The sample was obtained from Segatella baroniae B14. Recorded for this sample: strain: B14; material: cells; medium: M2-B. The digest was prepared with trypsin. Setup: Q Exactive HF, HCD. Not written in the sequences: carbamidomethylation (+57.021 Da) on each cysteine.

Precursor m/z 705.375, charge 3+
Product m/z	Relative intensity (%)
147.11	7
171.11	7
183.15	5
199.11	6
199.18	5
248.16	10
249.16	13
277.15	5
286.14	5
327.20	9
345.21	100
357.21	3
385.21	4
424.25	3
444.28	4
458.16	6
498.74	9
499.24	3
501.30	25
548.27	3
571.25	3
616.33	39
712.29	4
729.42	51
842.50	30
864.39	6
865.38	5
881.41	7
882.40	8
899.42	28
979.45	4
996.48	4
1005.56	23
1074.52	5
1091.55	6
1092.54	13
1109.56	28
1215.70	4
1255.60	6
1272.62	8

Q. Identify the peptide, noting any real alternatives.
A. GIGTLNNNDPLYIIDGVPTK (very high, 99%)

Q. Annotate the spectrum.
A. 147.11 is y1 | 248.16 is y2 | 345.21 is y3 | 444.28 is y4 | 501.30 is y5 | 616.33 is y6 | 729.42 is y7 | 842.50 is y8 | 1005.56 is y9 | 1215.70 is y11 | 171.11 is b2 | 899.42 is b9 | 996.48 is b10 | 1109.56 is b11 | 1272.62 is b12 | 327.20 is y3-H2O | 424.25 is b5-H2O | 881.41 is b9-H2O | 882.40 is b9-NH3 | 979.45 is b10-NH3 | 1091.55 is b11-H2O | 1092.54 is b11-NH3 | 1255.60 is b12-NH3 | 199.11 is internal-PT | 249.16 is internal-LY-CO | 277.15 is internal-LY | 286.14 is internal-IDG | 385.21 is internal-IDGV | 458.16 is internal-NNND